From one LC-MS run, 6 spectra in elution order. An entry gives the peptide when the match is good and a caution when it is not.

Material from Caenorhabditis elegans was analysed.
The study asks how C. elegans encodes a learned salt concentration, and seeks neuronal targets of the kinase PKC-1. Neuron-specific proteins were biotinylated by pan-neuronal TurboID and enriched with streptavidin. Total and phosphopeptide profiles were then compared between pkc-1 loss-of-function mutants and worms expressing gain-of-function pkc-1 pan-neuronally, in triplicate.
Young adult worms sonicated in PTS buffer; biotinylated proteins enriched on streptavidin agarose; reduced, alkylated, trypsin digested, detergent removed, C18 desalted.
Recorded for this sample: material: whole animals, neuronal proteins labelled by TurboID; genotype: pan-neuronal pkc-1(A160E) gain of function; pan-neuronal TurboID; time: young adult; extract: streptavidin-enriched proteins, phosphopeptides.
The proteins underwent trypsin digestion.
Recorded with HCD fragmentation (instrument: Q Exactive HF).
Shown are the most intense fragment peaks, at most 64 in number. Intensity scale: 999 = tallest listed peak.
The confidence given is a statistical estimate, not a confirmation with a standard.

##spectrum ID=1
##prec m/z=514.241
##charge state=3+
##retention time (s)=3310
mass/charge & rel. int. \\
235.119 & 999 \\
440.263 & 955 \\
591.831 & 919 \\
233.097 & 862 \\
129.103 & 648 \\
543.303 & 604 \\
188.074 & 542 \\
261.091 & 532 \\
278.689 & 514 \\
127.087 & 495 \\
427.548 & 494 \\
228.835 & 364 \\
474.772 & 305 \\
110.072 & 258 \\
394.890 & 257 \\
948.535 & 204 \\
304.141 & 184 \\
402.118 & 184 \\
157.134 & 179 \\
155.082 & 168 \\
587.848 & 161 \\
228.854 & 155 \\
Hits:
1. MEPHS(ph)PPEKRPR | fairly high, 90%
Peak assignments:
- 110.072: imm. H
- 233.097: a2
- 235.119: int. PH
- 261.091: b2
- 278.689: y4(2+)
- 402.118: int. PHS(ph)
- 427.548: y10(3+)
- 440.263: y7(2+)
- 474.772: y8-H3PO4(2+)
- 543.303: y9-H3PO4(2+)
- 591.831: y10-H3PO4(2+)
- 948.535: y8-H3PO4

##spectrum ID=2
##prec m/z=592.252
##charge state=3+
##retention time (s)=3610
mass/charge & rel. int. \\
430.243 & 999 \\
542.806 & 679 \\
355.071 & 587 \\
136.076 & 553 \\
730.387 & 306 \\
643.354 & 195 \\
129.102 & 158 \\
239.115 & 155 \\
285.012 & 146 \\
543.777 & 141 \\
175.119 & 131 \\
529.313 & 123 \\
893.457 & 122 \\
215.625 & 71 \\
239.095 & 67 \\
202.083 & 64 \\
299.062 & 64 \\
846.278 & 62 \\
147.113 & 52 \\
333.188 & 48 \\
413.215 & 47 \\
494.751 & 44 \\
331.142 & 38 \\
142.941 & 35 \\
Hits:
1. THS(ph)SSNTSYSNVPASR | very low, 25%
2. THSSS(ph)NTSYSNVPASR | very low, 20%
3. THSS(ph)SNTSYSNVPASR | very low, 20%
4. THSSSNTS(ph)YSNVPASR | very low, 15%
The fragments leave the site open.
Peak assignments (top candidate):
- 136.076: imm. Y
- 175.119: y1
- 202.083: int. SN
- 215.625: y4(2+)
- 239.115: b2
- 333.188: y3
- 413.215: y4-NH3
- 430.243: y4
- 529.313: y5
- 643.354: y6
- 730.387: y7
- 893.457: y8

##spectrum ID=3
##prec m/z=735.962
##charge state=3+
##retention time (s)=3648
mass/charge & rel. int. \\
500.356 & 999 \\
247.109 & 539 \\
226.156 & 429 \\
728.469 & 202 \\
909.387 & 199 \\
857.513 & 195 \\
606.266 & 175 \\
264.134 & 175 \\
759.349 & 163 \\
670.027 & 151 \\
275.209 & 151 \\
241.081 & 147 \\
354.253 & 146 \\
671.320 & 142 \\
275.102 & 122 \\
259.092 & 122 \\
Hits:
1. QYDS(ph)DGDDDEEEEVPKKK | medium, 65%
2. QY(ph)DSDGDDDEEEEVPKKK | very low, 25%
The fragments leave the site open.
Peak assignments (top candidate):
- 226.156: int. PK
- 241.081: int. EE-H2O
- 259.092: int. EE
- 264.134: a2
- 275.102: b2-NH3
- 275.209: y2
- 354.253: int. PKK
- 500.356: y4
- 728.469: y6
- 759.349: y13(2+)
- 857.513: y7

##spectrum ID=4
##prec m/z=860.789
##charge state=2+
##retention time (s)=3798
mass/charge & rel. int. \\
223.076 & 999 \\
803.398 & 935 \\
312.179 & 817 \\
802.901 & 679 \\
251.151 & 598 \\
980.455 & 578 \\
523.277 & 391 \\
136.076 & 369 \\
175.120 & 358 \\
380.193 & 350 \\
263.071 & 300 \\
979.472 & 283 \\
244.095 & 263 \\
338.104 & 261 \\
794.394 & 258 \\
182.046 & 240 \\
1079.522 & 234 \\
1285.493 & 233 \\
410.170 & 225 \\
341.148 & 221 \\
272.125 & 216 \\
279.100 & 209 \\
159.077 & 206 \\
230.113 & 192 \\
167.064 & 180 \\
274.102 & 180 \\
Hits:
1. IHEAS(ph)EDNEDYDM(ox)G | medium, 80%
2. IHEASEDNEDY(ph)DM(ox)G | very low, 5%
The fragments leave the site open.
Peak assignments (top candidate):
- 136.076: imm. Y
- 159.077: y2-CH4SO
- 223.076: y2
- 251.151: b2
- 274.102: y3-CH4SO
- 338.104: y3
- 380.193: b3
- 1285.493: b11-H3PO4

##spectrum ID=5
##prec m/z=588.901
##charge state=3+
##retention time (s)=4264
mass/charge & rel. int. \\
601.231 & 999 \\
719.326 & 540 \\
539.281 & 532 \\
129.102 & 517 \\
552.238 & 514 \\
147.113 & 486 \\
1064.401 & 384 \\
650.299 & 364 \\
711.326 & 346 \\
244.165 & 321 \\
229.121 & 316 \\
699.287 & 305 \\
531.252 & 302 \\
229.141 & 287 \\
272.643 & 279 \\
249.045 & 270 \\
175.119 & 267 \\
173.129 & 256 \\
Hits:
1. ISS(ph)PVHS(ph)DAGDASSFK | medium, 70%
2. IS(ph)SPVHS(ph)DAGDASSFK | very low, 15%
The fragments leave the site open.
Peak assignments (top candidate):
- 129.102: y1-H2O
- 147.113: y1
- 173.129: a2
- 539.281: y5
- 552.238: y11-H3PO4(2+)
- 601.231: y11(2+)
- 650.299: y13-H3PO4(2+)
- 699.287: y13(2+)
- 711.326: y7
- 1064.401: y10

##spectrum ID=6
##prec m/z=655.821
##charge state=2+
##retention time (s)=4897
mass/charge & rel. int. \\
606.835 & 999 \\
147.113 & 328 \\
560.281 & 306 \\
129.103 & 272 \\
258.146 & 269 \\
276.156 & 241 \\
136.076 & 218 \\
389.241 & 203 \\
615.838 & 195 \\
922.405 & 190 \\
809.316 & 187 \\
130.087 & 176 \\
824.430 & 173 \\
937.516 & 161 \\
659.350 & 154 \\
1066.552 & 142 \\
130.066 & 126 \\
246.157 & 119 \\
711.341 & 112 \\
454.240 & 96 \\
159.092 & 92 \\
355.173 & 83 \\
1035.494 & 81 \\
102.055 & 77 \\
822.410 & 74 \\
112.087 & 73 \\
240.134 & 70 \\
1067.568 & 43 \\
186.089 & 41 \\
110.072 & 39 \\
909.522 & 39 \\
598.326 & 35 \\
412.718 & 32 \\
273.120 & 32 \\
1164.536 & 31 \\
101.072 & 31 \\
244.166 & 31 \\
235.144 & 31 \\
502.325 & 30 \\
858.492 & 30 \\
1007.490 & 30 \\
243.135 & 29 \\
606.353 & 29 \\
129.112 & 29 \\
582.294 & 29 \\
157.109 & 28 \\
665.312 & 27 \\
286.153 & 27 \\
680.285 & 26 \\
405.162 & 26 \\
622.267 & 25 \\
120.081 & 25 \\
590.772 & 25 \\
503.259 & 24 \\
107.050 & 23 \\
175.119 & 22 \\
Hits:
1. RES(ph)VQEILEK | high, 99%
Peak assignments:
- 101.072: imm. Q
- 102.055: imm. E
- 112.087: imm. R-NH3
- 129.103: y1-H2O
- 129.112: a1
- 130.087: y1-NH3
- 147.113: y1
- 243.135: int. EI
- 258.146: y2-H2O
- 276.156: y2
- 286.153: b2
- 355.173: b3-H3PO4
- 389.241: y3
- 405.162: b6(2+)
- 412.718: b7-H3PO4(2+)
- 454.240: b4-H3PO4
- 502.325: y4
- 582.294: b5-H3PO4
- 606.835: prec-H3PO4(2+)
- 680.285: b5
- 711.341: b6-H3PO4
- 809.316: b6
- 824.430: b7-H3PO4
- 858.492: y7
- 922.405: b7
- 937.516: b8-H3PO4
- 1007.490: y8-H2O
- 1035.494: b8
- 1066.552: b9-H3PO4
- 1164.536: b9
Probably mixed in: NAHSATTWSGQYVGGAEAR/3 at m/z 654.97, with y1 175.119, b2 186.089, y2 246.157, y5 503.259, y6 560.281, y7 659.350, y8 822.410